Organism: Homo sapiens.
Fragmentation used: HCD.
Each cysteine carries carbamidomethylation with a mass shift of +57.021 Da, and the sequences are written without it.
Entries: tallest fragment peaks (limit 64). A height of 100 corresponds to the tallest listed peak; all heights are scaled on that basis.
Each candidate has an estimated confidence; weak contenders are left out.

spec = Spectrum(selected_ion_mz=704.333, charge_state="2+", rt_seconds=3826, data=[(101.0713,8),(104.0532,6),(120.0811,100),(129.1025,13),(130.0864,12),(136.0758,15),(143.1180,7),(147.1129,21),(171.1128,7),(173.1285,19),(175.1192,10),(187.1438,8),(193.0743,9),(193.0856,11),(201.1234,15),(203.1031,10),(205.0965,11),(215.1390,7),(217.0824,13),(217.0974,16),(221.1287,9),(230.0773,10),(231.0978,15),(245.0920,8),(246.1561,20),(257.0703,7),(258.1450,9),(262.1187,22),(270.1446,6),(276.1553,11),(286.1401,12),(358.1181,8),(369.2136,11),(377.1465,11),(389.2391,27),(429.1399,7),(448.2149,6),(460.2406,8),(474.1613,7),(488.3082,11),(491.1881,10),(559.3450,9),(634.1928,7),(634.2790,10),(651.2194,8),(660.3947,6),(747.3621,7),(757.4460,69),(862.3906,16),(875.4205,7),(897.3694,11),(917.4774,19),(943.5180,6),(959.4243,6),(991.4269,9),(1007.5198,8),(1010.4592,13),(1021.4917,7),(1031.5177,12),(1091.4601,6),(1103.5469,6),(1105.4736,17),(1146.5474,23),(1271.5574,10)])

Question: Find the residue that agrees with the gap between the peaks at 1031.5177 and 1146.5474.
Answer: The difference is 115.0297, which corresponds to aspartate (D), residue mass 115.0269.

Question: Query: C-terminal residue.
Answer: That is lysine (K).

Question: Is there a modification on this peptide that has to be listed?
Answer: The answer is no.

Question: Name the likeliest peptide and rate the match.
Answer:
* FNDNCPTAVLEK, 0.99

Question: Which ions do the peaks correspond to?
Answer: 120.0811 is immonium F | 129.1025 is y1-H2O | 130.0864 is y1-NH3 | 143.1180 is int. AV-CO | 147.1129 is y1 | 171.1128 is int. AV | 230.0773 is int. ND | 245.0920 is b2-NH3 | 258.1450 is y2-H2O | 262.1187 is b2 | 270.1446 is int. PTA | 276.1553 is y2 | 369.2136 is int. PTAV | 377.1465 is b3 | 389.2391 is y3 | 474.1613 is b4-NH3 | 488.3082 is y4 | 491.1881 is b4 | 559.3450 is y5 | 634.1928 is b5-NH3 | 651.2194 is b5 | 660.3947 is y6 | 757.4460 is y7 | 917.4774 is y8 | 1031.5177 is y9 | 1146.5474 is y10

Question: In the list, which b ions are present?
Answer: b2, b3, b4 and b5.